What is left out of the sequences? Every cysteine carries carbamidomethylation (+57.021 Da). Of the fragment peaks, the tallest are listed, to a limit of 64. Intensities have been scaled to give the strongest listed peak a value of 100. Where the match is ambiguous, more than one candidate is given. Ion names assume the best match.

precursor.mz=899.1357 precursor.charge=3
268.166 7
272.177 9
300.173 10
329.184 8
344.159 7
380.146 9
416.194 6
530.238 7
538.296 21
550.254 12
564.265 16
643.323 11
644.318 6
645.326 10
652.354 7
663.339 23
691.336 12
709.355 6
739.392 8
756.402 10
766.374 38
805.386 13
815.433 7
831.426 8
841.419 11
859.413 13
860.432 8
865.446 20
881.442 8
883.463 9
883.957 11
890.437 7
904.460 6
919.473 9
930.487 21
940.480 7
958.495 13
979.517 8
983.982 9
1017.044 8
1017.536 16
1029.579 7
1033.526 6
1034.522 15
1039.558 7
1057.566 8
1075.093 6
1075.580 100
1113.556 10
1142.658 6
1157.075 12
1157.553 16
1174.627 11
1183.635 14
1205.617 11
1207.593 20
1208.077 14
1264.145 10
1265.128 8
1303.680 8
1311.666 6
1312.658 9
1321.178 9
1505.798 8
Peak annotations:
- int(PGI), 268.166
- int(YTD), 380.146
- y10++, 538.296
- b5+, 564.265
- b6-H2O+, 645.326
- y12++, 652.354
- b6+, 663.339
- y6-H2O+, 691.336
- y6+, 709.355
- y7+, 766.374
- y8+, 865.446
- y16++, 883.463
- b9+, 930.487
- y19++, 1017.044
- y10-H2O+, 1057.566
- y10+, 1075.580
- y11+, 1174.627
- y12+, 1303.680
- y24++, 1312.658
- y14+, 1505.798
Leading candidate: AIYTDVPGIPYTTEVPLVGGLDYNK, 90%
Modifications: none; Chemical formula: C125H191N27O39; Monoisotopic mass: 2694.3792 Da; Precursor mass error: +2.2 ppm; Bond coverage: 11 of 24; Protein: Lipoprotein (MXAN_2277, Q1DA25); Protein positions: 437-461; Precursor neutral mass: 2694.385 Da

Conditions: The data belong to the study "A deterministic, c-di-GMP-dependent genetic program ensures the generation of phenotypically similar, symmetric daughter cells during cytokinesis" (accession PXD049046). Taxon: Myxococcus xanthus. Sample details: material: cells; treatment: biotin 100 µM and cephalexin 35 µg/ml; time: 4 h; medium: 1% CTT liquid medium; extract: streptavidin enrichment of biotinylated proteins, on-bead tryptic digest. Proteolysis: trypsin. Mass spectrometer Orbitrap Exploris 480, fragmentation HCD.